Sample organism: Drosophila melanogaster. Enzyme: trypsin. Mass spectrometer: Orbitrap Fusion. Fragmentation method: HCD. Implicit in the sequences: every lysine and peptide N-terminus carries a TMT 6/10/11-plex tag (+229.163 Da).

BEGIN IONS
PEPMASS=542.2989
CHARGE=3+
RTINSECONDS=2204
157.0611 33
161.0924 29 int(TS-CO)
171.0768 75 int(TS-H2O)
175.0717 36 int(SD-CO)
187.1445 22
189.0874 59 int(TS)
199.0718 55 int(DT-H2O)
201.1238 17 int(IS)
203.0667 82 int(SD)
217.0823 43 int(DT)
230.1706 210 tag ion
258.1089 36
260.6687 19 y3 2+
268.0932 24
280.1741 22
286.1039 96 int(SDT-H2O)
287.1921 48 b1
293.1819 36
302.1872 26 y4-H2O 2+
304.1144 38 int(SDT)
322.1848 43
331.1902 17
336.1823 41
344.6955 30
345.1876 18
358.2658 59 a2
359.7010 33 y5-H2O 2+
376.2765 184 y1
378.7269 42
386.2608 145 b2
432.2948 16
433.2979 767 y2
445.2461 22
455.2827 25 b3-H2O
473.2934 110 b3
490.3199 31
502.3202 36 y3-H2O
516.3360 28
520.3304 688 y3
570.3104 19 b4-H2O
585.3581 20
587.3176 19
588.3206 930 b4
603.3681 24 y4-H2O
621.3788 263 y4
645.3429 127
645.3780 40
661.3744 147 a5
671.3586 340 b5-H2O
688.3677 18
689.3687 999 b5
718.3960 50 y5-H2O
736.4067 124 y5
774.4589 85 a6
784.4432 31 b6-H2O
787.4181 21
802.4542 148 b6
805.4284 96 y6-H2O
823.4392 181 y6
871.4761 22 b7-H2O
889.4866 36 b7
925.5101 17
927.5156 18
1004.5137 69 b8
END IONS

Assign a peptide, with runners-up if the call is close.
1) GVSDTISDTSGK, very high, 99%

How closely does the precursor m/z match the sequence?
Calculation gives m/z 542.2980, hence an error of +1.7 ppm.

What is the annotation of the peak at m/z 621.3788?
For m/z 621.3788, the assignment is y4: the last 4 residues (TSGK), charge 1+.